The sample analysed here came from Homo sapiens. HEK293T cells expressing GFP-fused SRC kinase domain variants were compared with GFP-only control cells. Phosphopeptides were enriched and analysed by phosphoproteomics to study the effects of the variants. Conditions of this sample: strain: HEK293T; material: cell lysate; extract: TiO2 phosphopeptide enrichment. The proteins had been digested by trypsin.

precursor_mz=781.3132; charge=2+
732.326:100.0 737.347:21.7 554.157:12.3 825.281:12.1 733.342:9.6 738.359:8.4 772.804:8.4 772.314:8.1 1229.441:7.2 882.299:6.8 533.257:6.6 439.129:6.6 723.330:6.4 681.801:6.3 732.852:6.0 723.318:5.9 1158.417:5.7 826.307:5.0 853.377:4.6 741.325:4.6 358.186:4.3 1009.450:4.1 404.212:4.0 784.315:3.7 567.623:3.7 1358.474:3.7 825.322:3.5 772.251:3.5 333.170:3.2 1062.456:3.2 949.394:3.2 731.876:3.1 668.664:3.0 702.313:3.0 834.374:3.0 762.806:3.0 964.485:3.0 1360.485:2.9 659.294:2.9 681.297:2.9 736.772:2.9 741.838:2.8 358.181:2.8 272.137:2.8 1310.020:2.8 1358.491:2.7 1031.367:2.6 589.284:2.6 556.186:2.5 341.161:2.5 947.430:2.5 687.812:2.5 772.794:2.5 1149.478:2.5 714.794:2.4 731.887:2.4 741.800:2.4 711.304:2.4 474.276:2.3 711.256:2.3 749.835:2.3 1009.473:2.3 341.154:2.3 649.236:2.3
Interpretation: RDS(ph)DGVDGFEAEGK
Confidence in the match: high, 99%
Next best: none
Modifications: phosphorylation on S3; Elemental formula: C60H93N18O29P; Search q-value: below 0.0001; Protein: Zinc finger RNA-binding protein (ZFR, Q96KR1); Location: 1052-1065; Taxon: Homo sapiens; Order not fixed by the main ion series: R1-D2, G5-D7, G13-K14
Assigned peaks:
404.212,y4
533.257,y5 +E
737.347,y7 +GF
272.137,b2 +RD
439.129,b3 +S(ph)
554.157,b4 +D
825.281,b7 +GVD
882.299,b8 +G
1158.417,b10 +FE
1229.441,b11 +A
1358.491,b12 +E
834.374,y8-H2O
341.154,b3-H3PO4
784.315,b8-H3PO4
732.326,precursor-H3PO4++
772.314,precursor-H2O++
772.794,precursor-NH3++